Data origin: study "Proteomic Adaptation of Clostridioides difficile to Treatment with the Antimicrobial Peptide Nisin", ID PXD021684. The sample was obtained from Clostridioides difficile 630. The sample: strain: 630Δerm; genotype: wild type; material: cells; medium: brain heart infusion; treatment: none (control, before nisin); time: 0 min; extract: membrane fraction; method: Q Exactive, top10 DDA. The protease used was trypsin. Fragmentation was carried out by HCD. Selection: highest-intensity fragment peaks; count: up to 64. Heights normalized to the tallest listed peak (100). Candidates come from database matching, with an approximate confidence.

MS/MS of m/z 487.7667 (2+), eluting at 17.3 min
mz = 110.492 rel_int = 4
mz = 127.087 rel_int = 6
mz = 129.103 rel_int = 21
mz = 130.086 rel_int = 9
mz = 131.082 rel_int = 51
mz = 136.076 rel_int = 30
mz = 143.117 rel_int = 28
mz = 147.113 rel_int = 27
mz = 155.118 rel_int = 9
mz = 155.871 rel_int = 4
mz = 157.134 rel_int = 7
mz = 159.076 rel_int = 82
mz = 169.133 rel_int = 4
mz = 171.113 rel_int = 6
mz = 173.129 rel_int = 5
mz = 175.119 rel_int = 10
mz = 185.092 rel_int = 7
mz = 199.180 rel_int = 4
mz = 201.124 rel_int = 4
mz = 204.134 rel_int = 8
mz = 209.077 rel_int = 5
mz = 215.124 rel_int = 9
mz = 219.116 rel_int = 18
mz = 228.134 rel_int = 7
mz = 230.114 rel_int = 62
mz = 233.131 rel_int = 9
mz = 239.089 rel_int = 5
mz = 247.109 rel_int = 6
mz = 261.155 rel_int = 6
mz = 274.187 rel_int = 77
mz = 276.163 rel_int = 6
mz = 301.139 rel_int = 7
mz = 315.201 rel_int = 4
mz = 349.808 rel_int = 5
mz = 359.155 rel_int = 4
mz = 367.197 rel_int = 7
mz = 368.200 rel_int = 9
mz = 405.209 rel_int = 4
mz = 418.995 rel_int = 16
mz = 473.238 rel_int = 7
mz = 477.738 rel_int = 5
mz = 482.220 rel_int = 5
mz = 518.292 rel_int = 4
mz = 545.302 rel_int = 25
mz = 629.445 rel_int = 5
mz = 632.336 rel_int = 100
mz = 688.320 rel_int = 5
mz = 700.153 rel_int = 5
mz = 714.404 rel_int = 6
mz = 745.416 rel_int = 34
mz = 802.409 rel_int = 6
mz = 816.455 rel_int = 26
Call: SAALSGVDVR, firm
Modified residues: none
Elemental formula: C40H71N13O15
Theoretical neutral mass: 973.5193 Da
Matched intensity: 58%
Bonds covered: 6 of 9
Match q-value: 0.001
Protein: Cardiolipin synthase (cls, Q18CT1)
Location: 366-375
Observed mass: 973.519 Da
Order not fixed by the main ion series: S1-A2, G6-D8
Interpreted peaks:
  175.119 y1
  274.187 y2
  545.302 y5
  632.336 y6
  745.416 y7
  816.455 y8
  159.076 b2
  230.114 b3
  131.082 a2
  173.129 int. LS-CO
  201.124 int. LS
  359.155 int. SGVD